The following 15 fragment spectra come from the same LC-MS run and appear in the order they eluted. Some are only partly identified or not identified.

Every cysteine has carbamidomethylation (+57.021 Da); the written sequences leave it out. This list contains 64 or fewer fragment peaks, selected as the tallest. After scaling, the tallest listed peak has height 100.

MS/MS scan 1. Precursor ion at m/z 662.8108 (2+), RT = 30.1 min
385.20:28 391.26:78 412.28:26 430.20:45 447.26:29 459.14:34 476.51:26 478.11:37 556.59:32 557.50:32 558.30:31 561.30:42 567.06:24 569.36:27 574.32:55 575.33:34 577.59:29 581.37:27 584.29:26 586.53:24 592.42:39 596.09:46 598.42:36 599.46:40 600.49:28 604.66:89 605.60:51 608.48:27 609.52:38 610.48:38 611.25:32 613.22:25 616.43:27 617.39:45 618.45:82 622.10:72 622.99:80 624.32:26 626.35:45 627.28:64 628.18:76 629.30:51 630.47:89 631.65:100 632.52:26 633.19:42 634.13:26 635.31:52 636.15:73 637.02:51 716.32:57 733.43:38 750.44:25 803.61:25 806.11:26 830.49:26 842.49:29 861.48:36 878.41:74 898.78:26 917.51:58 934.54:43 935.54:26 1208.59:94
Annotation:
y5 447.26
y8 +SAQ 733.43
y10 +SN 934.54
b3 +NYI 391.26
b4 +S 478.11
b5 +N 592.42
b7 +SA 750.44
b8 +Q 878.41
y9-NH3 830.49
b5-H2O 574.32
y10 M+1 935.54
Putative peptide: NYISNSAQSNGAV
ID confidence: uncertain

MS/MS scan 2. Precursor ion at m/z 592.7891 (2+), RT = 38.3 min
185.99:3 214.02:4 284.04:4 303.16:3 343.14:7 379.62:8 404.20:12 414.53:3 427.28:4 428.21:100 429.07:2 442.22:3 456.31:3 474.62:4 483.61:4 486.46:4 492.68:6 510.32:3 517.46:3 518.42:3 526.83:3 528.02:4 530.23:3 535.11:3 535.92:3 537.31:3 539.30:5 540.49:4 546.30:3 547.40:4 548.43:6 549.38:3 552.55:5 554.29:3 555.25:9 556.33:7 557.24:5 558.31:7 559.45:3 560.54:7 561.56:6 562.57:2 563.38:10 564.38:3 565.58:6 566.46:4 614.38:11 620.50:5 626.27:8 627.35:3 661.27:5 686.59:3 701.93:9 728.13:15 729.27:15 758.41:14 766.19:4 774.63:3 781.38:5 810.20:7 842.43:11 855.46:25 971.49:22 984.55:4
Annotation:
y3 +GAR 303.16
y4 +T 404.20
y6 +AW 661.27
y7 +P 758.41
y8 +P 855.46
y8++ 428.21
y9 +E 984.55
b4 427.28
b7 +PAW 781.38
Putative peptide: (+27.99)-ATEPPAWTGAR
ID confidence: uncertain
Not ruled out: AT(+27.99)EPPAWTGAR [outside chance]
Too few site-determining ions to place the modification firmly.

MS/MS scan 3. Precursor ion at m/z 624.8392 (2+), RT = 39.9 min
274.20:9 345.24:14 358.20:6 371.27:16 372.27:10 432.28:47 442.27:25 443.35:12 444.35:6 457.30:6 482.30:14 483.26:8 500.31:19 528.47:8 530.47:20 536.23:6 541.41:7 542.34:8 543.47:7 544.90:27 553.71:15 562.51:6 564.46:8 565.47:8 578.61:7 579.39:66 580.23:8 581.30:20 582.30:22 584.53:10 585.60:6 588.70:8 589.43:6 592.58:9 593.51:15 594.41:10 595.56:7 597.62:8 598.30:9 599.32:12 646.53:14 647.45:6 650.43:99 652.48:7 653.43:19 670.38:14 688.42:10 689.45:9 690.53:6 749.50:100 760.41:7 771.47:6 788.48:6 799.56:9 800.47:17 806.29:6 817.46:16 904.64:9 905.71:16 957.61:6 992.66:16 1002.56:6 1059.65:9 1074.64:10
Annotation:
y2 +VR 274.20
y3 +A 345.24
y4 +S 432.28
y5 +F 579.39
y6 +A 650.43
y7 +V 749.50
y8 +K(+27.99) 905.71
y9 +S 992.66
y11++ +AN 589.43
b5 500.31
b6 +V 599.32
b7 +A 670.38
b8 +F 817.46
b9 +S 904.64
b11 +AV 1074.64
b5-H2O 482.30
b6-H2O 581.30
b6-NH3 582.30
b7-H2O 652.48
b7-NH3 653.43
b8-H2O 799.56
b8-NH3 800.47
b10-H2O 957.61
y5 M+1 580.23
Putative peptide: AANSK(+27.99)VAFSAVR
ID confidence: probable

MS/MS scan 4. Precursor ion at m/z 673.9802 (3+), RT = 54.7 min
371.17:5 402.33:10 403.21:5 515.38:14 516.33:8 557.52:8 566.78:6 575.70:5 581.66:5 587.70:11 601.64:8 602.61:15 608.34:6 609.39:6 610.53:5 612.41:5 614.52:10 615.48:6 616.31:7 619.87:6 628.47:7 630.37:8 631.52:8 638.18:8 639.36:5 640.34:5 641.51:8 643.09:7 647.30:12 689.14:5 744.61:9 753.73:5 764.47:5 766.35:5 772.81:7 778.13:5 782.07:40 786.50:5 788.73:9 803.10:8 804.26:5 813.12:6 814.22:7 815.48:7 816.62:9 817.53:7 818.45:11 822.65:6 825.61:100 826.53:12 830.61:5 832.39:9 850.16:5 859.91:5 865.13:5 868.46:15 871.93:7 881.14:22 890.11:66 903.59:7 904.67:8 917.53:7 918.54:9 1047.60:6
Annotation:
y7 918.54
y9++ +LT 566.78
y10++ +E 631.52
y13++ +GED 782.07
y14++ +S 825.61
y15++ +E 890.11
b3 +(+27.99)-NVE 371.17
b5 +SG 515.38
y12-H2O++ 744.61
y14-H2O++ 816.62
y15-H2O++ 881.14
Putative peptide: (+27.99)-NVESGEDELTSRLDHYK
ID confidence: favoured

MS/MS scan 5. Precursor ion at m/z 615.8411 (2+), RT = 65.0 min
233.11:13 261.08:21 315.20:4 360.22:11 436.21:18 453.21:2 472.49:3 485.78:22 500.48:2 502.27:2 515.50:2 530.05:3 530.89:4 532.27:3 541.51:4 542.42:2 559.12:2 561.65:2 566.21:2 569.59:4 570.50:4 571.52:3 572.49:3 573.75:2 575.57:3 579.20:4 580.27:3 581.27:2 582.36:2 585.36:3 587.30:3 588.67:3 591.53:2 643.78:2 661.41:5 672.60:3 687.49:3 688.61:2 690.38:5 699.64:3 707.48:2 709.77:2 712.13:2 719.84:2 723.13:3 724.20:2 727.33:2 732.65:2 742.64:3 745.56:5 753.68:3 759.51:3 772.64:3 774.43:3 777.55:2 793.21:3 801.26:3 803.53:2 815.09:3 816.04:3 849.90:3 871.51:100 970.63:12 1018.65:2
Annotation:
y4 532.27
y5 +E 661.41
y6 +I 774.43
y7 +P 871.51
y7++ 436.21
y8 +V 970.63
y8++ 485.78
b2 +FL 261.08
b3 +V 360.22
b5 +PI 570.50
a2 233.11
Putative peptide: FLVPIES(+27.99)IER
ID confidence: favoured

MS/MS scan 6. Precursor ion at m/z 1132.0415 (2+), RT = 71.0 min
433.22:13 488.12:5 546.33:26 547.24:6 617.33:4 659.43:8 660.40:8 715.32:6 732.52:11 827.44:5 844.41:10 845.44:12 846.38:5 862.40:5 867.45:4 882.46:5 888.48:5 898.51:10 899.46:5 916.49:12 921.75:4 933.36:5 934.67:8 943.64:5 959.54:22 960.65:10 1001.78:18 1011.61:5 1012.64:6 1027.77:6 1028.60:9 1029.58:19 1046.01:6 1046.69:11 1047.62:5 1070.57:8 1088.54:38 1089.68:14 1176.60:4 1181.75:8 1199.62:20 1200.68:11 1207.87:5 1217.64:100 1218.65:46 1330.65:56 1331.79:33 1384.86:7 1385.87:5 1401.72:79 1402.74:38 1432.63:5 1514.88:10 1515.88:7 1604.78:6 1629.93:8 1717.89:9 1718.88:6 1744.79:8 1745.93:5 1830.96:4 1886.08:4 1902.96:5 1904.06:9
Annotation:
y4 433.22
y5 +I 546.33
y6 +I 659.43
y9 +S(+27.99)NA 959.54
y10 +E 1088.54
y11 +E 1217.64
y12 +I 1330.65
y13 +A 1401.72
y14 +I 1514.88
y15 +D 1629.93
y16 +D 1744.79
y18 +GT 1902.96
y19++ +V 1001.78
b8 862.40
b9 +A 933.36
b10 +I 1046.69
b15 1604.78
b16 +I 1717.89
b17 +I 1830.96
y8-NH3 827.44
y10-H2O 1070.57
y11-H2O 1199.62
b6-NH3 617.33
b8-NH3 845.44
b9-NH3 916.49
b10-H2O 1028.60
b10-NH3 1029.58
b8-H2O or y8 844.41
y5 M+1 547.24
b8-NH3 M+1 846.38
y9 M+1 960.65
b10 M+1 1047.62
y10 M+1 1089.68
y11-H2O M+1 1200.68
y11 M+1 1218.65
y12 M+1 1331.79
y13 M+1 1402.74
y14 M+1 1515.88
b16 M+1 1718.88
y16 M+1 1745.93
Putative peptide: FNVGTDDIAIEES(+27.99)NAIINDGK
ID confidence: probable

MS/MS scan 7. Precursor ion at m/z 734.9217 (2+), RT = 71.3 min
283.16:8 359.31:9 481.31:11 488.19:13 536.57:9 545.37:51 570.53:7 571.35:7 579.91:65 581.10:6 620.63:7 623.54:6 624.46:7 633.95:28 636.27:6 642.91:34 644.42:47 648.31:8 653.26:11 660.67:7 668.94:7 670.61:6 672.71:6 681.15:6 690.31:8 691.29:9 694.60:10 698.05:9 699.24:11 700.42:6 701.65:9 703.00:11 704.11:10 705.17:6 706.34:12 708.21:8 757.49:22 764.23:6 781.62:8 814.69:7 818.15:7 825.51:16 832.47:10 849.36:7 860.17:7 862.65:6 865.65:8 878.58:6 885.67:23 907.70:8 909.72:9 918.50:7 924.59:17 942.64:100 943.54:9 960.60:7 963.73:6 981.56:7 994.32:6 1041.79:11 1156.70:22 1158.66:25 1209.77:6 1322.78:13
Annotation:
y3 +VLK 359.31
y5 +GE 545.37
y6 +V 644.42
y7 +I 757.49
y8 +Q 885.67
y9 +G 942.64
y10 +V 1041.79
y11 +S(+27.99) 1156.70
y12++ +Q 642.91
b8 825.51
b9 +V 924.59
b10 +G 981.56
b12 +EV 1209.77
b13 +L 1322.78
y12-H2O++ 633.95
y9 M+1 943.54
Putative peptide: ALQS(+27.99)VGQIVGEVLK
ID confidence: probable

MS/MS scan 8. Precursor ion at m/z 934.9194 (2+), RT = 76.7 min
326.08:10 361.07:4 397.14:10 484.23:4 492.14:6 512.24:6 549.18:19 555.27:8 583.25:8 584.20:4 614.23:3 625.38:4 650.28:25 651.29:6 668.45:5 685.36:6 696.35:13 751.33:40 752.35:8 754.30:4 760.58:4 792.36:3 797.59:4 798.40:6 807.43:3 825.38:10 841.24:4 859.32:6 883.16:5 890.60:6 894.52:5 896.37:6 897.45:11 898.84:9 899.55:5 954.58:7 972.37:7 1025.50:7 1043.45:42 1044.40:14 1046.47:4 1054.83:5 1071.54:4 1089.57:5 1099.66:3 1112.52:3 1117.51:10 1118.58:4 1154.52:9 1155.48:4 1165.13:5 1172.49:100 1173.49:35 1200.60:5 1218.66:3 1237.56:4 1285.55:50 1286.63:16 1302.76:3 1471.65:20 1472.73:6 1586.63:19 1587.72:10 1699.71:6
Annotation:
y3 +ADR 361.07
y4 +M 492.14
y5 +G 549.18
y6 +T 650.28
y7 +T 751.33
y9 +EY 1043.45
y10 +E 1172.49
y11 +I 1285.55
y12 +W 1471.65
y13 +D 1586.63
y14 +I 1699.71
y15++ +P 898.84
b4 397.14
b5 +W 583.25
b6 +I 696.35
b7 +E 825.38
b8 +E 954.58
b9 +Y 1117.51
b10 +T 1218.66
y8-H2O 896.37
y8-NH3 897.45
y9-H2O 1025.50
y10-H2O 1154.52
b7-H2O 807.43
b10-H2O 1200.60
a5 555.27
a6 668.45
a9 1089.57
b5 M+1 584.20
y6 M+1 651.29
y7 M+1 752.35
y9 M+1 1044.40
b9 M+1 1118.58
y10 M+1 1173.49
y11 M+1 1286.63
y12 M+1 1472.73
y13 M+1 1587.72
Putative peptide: APIDWIEEYTTGMADR via the M+1 peak
ID confidence: probable

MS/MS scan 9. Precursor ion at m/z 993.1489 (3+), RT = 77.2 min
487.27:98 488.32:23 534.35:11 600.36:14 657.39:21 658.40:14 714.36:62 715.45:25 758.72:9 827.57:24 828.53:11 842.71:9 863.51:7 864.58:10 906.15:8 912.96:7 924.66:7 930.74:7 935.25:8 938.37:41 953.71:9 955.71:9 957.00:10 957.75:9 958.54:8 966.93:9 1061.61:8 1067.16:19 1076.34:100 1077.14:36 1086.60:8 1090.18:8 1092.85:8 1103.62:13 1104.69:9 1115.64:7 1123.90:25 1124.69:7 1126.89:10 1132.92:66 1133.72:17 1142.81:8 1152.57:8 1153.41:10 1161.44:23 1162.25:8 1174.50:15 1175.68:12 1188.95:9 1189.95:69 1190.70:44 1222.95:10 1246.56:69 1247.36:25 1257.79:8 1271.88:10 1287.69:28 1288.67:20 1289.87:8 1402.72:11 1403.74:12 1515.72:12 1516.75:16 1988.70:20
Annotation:
y4 487.27
y5 +L 600.36
y6 +G 657.39
y7 +G 714.36
y8 +L 827.57
y10 +LY 1103.62
b10 1061.61
b11 +I 1174.50
b12 +L 1287.69
b13 +D 1402.72
b14 +L 1515.72
b14++ 758.72
b17++ +DDE 938.37
b19++ +LY 1076.34
b20++ +L 1132.92
b21++ +G 1161.44
b22++ +G 1189.95
b23++ +L 1246.56
y10-NH3 1086.60
b16-H2O++ 864.58
y19++ or b19-H2O++ 1067.16
y4 M+1 488.32
y7 M+1 715.45
y8 M+1 828.53
y10 M+1 1104.69
b11 M+1 1175.68
b12 M+1 1288.67
b13 M+1 1403.74
Putative peptide: (+27.99)-TPYTAPGESEILDLDDELYLGGLPENK
ID confidence: outside chance
Not ruled out: TPYTAPGES(+27.99)EILDLDDELYLGGLPENK [outside chance]; T(+27.99)PYTAPGESEILDLDDELYLGGLPENK [outside chance]; TPYT(+27.99)APGESEILDLDDELYLGGLPENK [outside chance]
Too few site-determining ions to place the modification firmly.

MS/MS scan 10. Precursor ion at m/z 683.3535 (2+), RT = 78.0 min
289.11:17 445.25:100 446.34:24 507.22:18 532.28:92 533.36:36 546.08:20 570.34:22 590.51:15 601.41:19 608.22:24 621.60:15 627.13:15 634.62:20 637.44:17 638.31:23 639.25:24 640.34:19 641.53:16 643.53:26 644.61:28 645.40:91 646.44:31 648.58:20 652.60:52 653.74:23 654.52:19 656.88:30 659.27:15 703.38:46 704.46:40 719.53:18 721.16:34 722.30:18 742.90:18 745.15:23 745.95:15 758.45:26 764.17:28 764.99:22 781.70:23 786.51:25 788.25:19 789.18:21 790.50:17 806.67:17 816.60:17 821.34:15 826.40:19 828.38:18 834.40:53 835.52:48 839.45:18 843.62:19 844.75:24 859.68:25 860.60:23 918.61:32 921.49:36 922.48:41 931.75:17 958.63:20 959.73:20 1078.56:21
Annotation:
y2 +NR 289.11
y3 +R 445.25
y4 +S 532.28
b5 638.31
b7 +PV 834.40
b8 +S 921.49
b4-H2O 507.22
b6-H3PO4 637.44
precursor-H3PO4++ 634.62
y3 M+1 446.34
y4 M+1 533.36
Putative peptide: KS(+79.97)QTLPVSRNR
ID confidence: favoured
Not ruled out: KSQT(+79.97)LPVSRNR [outside chance]; KSQTLPVS(+79.97)RNR [outside chance]
Too few site-determining ions to place the modification firmly.

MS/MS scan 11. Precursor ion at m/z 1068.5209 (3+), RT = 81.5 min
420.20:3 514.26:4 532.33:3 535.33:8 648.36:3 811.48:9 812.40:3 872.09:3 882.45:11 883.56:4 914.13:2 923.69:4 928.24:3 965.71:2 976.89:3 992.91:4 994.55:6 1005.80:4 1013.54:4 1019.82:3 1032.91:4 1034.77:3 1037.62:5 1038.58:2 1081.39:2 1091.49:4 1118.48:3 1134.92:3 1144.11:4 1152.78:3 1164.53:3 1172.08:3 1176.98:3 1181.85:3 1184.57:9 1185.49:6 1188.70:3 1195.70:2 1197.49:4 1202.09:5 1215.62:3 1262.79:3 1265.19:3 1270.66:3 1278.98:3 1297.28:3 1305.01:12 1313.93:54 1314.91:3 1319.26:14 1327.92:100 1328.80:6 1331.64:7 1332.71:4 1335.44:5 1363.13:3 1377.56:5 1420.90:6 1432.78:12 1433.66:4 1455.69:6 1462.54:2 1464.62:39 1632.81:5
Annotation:
y3 +LCK 420.20
y4 +D 535.33
y5 +I 648.36
y6 +Y 811.48
y7 +A 882.45
y8 +M 1013.54
y10 +NG 1184.57
y11 +F 1331.64
y12 +T 1432.78
y14 +SL 1632.81
y18++ 1034.77
y20++ +FI 1164.53
y23++ +PS(+27.99)N 1327.92
y25++ +SV 1420.90
y26++ +S 1464.62
b5-H2O 532.33
y6 M+1 812.40
y7 M+1 883.56
y10 M+1 1185.49
y11 M+1 1332.71
y12 M+1 1433.66
Putative peptide: YLSSVPS(+27.99)NFIGHLQSLTFNGMAYIDLCK
ID confidence: outside chance
Not ruled out: YLSS(+27.99)VPSNFIGHLQSLTFNGMAYIDLCK [outside chance]; YLS(+27.99)SVPSNFIGHLQSLTFNGMAYIDLCK [outside chance]; (+27.99)-YLSSVPSNFIGHLQSLTFNGMAYIDLCK [outside chance]
Too few site-determining ions to place the modification firmly.

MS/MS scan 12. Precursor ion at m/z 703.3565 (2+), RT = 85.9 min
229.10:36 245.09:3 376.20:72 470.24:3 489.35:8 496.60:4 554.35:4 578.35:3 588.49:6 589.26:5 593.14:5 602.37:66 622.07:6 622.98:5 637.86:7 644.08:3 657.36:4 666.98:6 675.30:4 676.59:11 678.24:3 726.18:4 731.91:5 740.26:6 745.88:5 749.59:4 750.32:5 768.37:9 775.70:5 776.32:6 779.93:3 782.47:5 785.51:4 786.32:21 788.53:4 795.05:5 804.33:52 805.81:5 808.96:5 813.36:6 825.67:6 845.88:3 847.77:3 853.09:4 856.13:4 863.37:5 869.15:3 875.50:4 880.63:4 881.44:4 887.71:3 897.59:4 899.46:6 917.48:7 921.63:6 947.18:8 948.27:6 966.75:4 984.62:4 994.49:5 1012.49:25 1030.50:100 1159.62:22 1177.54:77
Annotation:
y2 +PL 229.10
y3 +F 376.20
y4 +I 489.35
y5 +L 602.37
y6 +F 749.59
y8 +S(+27.99)G 921.63
b6 657.36
b7 +F 804.33
b8 +L 917.48
b9 +I 1030.50
b10 +F 1177.54
b7-H2O 786.32
b8-H2O 899.46
b9-H2O 1012.49
b10-H2O 1159.62
a7 776.32
Putative peptide: YSSFS(+27.99)GFLIFPL
ID confidence: outside chance
Not ruled out: (+27.99)-YSSFSGFLIFPL [outside chance]; YSS(+27.99)FSGFLIFPL [outside chance]; YS(+27.99)SFSGFLIFPL [outside chance]
Too few site-determining ions to place the modification firmly.

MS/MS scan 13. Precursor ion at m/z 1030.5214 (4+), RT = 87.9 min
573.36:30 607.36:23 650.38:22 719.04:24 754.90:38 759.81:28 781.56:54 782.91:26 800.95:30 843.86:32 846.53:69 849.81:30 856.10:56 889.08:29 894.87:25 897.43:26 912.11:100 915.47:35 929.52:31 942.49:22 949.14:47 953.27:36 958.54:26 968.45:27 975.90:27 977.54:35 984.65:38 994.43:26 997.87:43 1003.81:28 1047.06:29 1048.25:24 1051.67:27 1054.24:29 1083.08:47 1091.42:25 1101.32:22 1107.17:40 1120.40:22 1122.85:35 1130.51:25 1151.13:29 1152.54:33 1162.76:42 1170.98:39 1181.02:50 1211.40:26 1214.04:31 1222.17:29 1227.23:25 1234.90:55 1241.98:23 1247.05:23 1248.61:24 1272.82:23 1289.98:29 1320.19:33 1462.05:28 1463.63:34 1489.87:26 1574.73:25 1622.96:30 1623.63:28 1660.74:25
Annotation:
y6 650.38
y7 +M 781.56
y14 1574.73
y16++ +TT 889.08
y20++ 1083.08
y23++ +TLL 1247.05
b20++ 977.54
b25++ 1222.17
b26++ +T 1272.82
y21-H2O++ 1130.51
b24-H2O++ 1162.76
b27-H2O++ 1320.19
Putative peptide: LVGEGPSVLLSAETTATTLLADMATTIM(+15.99)ETTTTMATTTTR via the M+1 peak
ID confidence: uncertain
Not ruled out: LVGEGPSVLLSAETTATTLLADMATTIMETTTTM(+15.99)ATTTTR via the M+1 peak [outside chance]
Too few site-determining ions to place the modification firmly.

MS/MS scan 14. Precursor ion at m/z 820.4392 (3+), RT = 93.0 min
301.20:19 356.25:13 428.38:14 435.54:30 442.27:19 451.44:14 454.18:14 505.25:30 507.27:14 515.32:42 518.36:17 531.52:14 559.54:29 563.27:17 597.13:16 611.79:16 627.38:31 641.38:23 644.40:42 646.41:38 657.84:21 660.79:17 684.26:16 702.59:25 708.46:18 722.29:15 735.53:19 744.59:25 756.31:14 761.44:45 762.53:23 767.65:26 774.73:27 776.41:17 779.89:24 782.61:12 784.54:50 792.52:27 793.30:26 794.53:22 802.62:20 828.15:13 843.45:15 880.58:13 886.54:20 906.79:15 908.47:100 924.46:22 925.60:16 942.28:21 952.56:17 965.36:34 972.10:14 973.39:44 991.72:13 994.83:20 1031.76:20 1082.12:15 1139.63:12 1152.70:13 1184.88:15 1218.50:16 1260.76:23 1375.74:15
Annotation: none
Putative peptide: unassigned

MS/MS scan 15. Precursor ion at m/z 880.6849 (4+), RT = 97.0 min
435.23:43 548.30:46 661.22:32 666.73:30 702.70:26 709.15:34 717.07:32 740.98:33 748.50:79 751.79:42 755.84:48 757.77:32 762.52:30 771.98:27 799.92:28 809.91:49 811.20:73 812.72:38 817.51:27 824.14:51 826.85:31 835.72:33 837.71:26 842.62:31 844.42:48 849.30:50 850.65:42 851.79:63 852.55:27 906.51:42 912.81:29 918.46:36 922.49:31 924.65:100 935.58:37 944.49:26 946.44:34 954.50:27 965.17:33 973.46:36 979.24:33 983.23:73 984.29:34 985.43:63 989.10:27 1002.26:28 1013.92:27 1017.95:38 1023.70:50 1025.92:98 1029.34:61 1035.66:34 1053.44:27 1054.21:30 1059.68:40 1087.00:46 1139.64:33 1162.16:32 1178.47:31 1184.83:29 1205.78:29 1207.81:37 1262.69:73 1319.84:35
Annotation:
y3 +MER 435.23
y4 +L 548.30
y5 +L 661.22
y6 +S 748.50
y7 +T 849.30
y9 +GF 1053.44
b7 817.51
b13++ 717.07
b18++ 1025.92
b19++ +G 1054.21
y16-H2O++ 799.92
Putative peptide: KLADQCTGLQGFLVFHSFGGGTGSGFTSLLMER via the M+1 peak
ID confidence: uncertain
Not ruled out: KLADQCTGLQ(+0.98)GFLVFHSFGGGTGSGFTSLLMER [outside chance]; KLADQ(+0.98)CTGLQGFLVFHSFGGGTGSGFTSLLMER [outside chance]

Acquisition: Species in the dataset: Mus musculus and Rattus norvegicus. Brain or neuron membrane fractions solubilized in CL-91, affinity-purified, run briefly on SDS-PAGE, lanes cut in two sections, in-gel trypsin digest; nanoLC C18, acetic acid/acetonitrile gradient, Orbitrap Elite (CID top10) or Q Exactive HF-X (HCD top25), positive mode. The sample: material: brain membrane fraction; treatment: affinity purification with anti-NRX1-3; method: Orbitrap Elite, CID top10. Proteolysis: trypsin. For these spectra the fragmentation method was CID. Expect fragment mass errors of up to 0.5 m/z.